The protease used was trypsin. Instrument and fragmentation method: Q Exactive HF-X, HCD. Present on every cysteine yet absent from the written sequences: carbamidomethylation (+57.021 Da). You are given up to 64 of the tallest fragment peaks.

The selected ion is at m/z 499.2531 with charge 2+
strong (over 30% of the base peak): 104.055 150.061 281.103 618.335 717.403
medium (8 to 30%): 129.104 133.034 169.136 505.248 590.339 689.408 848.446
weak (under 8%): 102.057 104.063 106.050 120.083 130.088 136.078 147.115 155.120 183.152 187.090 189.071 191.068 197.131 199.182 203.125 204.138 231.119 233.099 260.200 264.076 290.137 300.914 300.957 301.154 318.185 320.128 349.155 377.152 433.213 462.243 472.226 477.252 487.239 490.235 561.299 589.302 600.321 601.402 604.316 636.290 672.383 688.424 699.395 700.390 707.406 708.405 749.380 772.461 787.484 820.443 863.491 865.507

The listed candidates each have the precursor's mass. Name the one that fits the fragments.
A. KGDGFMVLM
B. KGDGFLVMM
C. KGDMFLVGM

Result: B, KGDGFLVMM. Counting the matched b and y ions gives 5 for A, 7 for B and 4 for C.

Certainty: very strong
Interpreted peaks: 104.055 (imm(M)) | 120.083 (imm(F)) | 150.061 (y1) | 203.125 (int VM-CO) | 231.119 (int VM) | 281.103 (y2) | 301.154 (b3) | 318.185 (int GFL) | 320.128 (int DGF) | 377.152 (int GDGF) | 433.213 (int DGFL) | 477.252 (a5) | 487.239 (b5-H2O) | 505.248 (b5) | 590.339 (a6) | 600.321 (b6-H2O) | 618.335 (b6) | 689.408 (a7) | 699.395 (b7-H2O) | 717.403 (b7) | 848.446 (b8)